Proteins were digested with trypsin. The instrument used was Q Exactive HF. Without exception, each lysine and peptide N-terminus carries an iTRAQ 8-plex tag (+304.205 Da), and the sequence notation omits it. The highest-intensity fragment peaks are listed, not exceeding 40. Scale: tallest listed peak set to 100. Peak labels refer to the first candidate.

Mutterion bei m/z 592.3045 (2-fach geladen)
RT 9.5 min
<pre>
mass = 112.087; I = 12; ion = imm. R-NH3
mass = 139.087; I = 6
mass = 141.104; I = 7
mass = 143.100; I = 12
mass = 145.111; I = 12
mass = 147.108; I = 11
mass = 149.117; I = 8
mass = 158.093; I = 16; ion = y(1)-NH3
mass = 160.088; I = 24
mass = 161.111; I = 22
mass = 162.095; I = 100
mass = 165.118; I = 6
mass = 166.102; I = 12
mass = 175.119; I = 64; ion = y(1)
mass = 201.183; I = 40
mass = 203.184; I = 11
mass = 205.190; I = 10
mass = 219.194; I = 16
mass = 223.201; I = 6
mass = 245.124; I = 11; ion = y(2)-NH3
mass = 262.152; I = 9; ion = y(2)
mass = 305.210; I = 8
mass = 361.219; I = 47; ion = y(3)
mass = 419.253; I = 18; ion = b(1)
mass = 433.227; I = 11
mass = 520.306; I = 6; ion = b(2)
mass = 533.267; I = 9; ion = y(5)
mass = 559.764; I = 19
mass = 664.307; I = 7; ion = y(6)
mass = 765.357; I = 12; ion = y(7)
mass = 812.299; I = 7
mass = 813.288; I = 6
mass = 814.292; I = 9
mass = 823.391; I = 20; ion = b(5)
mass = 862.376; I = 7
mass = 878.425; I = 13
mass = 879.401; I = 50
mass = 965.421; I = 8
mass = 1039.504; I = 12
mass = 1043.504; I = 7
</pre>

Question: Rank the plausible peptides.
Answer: NTMGDVSR - 99%